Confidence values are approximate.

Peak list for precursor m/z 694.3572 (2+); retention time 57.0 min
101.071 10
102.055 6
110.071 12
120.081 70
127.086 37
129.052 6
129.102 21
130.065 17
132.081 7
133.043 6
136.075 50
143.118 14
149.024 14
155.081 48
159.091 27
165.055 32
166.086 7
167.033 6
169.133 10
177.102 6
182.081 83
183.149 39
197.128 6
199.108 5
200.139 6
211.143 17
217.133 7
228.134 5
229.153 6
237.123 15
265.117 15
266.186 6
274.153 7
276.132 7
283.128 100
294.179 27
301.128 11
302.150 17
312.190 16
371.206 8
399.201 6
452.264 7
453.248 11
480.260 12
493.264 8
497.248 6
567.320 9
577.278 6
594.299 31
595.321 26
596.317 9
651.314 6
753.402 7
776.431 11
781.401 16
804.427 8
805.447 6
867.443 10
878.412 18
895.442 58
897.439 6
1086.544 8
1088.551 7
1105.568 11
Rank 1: GPFPPVWNPITY, 0.99
PTMs: none | Elemental formula: C70H94N14O16 | Precursor mass error: +1.9 ppm | Explained intensity: 71% | Backbone bonds with an ion: 8 of 11 | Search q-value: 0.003 | Peptide ends: one end was not made by the enzyme
Identified fragments: 283.128 = y(2), 182.081 = y(1), 120.081 = F immonium, 895.442 = b(8), 136.075 = Y immonium, 155.081 = b(2), 183.149 = internal PI-CO, 127.086 = a(2), 594.299 = internal PPVWN, 294.179 = internal PPV, 159.091 = W immonium, 595.321 = b(6), 878.412 = b(8)-NH3, 302.150 = b(3), 211.143 = internal PI, 781.401 = b(7), 312.190 = internal PIT, 265.117 = y(2)-H2O, 480.260 = internal PPVW, 301.128 = internal WN, 169.133 = internal PV-CO, 867.443 = a(8), 493.264 = y(4), 371.206 = a(4), 1088.551 = b(10)-NH3, 274.153 = a(3), 753.402 = a(7), 497.248 = internal PVWN, 399.201 = b(4), 197.128 = internal PV

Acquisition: Sample conditions: material: liver. Peptides were generated by digestion with trypsin. Spectra were acquired by HCD fragmentation.